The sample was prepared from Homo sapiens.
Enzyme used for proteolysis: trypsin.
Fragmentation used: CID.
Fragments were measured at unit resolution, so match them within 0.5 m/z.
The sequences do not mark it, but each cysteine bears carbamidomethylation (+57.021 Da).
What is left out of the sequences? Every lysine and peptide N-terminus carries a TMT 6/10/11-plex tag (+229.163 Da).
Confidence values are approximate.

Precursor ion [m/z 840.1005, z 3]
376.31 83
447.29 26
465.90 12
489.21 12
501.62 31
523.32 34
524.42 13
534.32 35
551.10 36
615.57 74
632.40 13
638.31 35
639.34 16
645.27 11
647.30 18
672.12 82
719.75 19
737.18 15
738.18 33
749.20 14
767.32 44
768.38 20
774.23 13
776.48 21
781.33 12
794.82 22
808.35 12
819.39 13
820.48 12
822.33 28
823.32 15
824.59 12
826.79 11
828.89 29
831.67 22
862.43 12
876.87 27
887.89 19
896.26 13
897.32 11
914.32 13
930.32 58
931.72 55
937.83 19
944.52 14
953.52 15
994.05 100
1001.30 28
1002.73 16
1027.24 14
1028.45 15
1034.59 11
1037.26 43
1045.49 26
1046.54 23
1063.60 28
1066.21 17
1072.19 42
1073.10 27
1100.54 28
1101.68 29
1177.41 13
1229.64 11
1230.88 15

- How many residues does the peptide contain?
  The peptide has 18 residues.

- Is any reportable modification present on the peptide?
  Modifications to report: none.

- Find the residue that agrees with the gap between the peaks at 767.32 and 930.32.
  Spacing 163.00 -> tyrosine (Y), residue mass 163.06.

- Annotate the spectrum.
  y1 +K: 376.31
y2 +F: 523.32
y3 +D: 638.31
y4 +E: 767.32
y5 +Y: 930.32
y6 +D: 1045.49
y17^2+: 1101.68
b4: 645.27
b9: 1100.54
b9^2+: 551.10
b10 +E: 1229.64
b10^2+: 615.57
b11^2+ +I: 672.12
b14^2+ +MDY: 876.87
b17^2+ +EDF: 1072.19
y6-NH3: 1028.45
a3: 489.21
y5^2+ or b7^2+: 465.90
y11^2+ or b13^2+: 794.82
y2 M+1: 524.42
y3 M+1: 639.34
y4 M+1: 768.38

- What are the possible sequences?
  SLSQEGVAVEIMDYEDFK
Confidence in the match: secure, 99%

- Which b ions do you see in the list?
  b4, b9, b10, b11, b14 and b17.

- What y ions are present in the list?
  y1, y2, y3, y4, y5, y6 and y17.

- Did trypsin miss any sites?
  No.